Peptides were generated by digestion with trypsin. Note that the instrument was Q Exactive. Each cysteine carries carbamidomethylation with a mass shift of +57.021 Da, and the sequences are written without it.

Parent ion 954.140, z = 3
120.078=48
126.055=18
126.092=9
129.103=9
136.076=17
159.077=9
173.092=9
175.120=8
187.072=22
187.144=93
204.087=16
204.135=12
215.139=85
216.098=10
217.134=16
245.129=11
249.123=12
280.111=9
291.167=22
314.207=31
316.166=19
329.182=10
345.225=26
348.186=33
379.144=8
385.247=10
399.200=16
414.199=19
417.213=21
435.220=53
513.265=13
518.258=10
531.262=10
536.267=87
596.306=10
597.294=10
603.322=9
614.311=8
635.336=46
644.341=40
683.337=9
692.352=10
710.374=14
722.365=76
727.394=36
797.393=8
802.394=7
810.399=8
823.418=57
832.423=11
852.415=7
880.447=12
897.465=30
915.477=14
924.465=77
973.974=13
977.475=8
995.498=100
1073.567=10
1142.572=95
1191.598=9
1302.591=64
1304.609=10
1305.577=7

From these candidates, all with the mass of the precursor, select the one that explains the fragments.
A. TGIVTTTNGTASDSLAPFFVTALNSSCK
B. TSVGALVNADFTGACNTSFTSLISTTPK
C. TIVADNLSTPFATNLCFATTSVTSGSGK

C fits best.

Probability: 99%
Marked peaks:
- 120.078: immonium F
- 129.103: y1-H2O
- 159.077: int. AD-CO
- 173.092: int. AT
- 187.072: int. AD
- 187.144: a2
- 204.135: y2
- 215.139: b2
- 216.098: int. TN
- 217.134: int. PF-CO
- 245.129: int. PF
- 291.167: y3
- 314.207: b3
- 316.166: int. PFA
- 329.182: int. TNL
- 348.186: y4
- 379.144: int. CFA
- 385.247: b4
- 414.199: int. ADNL
- 417.213: y5-H2O
- 435.220: y5
- 518.258: y6-H2O
- 536.267: y6
- 596.306: b6-H2O
- 597.294: b6-NH3
- 614.311: b6
- 635.336: y7
- 644.341: int. PFATNL
- 710.374: b7-NH3
- 722.365: y8
- 727.394: b7
- 797.393: b8-NH3
- 823.418: y9
- 897.465: b9-H2O
- 915.477: b9
- 924.465: y10
- 977.475: y11-H2O
- 995.498: y11
- 1142.572: y12
- 1302.591: y13